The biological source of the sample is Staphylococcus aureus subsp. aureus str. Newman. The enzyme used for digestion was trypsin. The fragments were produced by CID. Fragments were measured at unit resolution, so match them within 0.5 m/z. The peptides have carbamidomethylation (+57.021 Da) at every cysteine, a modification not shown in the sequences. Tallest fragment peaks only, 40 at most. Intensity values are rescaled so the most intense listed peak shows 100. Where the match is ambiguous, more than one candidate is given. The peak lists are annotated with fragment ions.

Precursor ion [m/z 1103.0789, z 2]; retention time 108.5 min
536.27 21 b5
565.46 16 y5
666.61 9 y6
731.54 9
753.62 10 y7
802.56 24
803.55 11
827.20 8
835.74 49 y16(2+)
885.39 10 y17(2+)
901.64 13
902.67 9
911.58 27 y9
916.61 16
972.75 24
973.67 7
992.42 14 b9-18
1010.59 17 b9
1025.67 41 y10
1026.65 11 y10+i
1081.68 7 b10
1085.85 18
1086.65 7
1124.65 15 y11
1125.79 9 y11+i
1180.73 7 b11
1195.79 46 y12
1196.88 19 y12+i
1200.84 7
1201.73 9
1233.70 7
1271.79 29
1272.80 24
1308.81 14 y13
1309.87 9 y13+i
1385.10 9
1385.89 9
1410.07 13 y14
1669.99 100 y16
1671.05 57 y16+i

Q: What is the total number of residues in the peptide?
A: Residues: 21.

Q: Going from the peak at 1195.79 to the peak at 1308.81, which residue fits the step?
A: Spacing 113.02 -> leucine or isoleucine (L/I), residue mass 113.08.

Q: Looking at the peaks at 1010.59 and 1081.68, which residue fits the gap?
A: With a residue mass of 71.04, alanine (A) matches the gap of 71.09.

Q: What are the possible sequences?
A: ADSYVPYTIAVNGTSTPILSK(+8)
Assignment confidence: 99%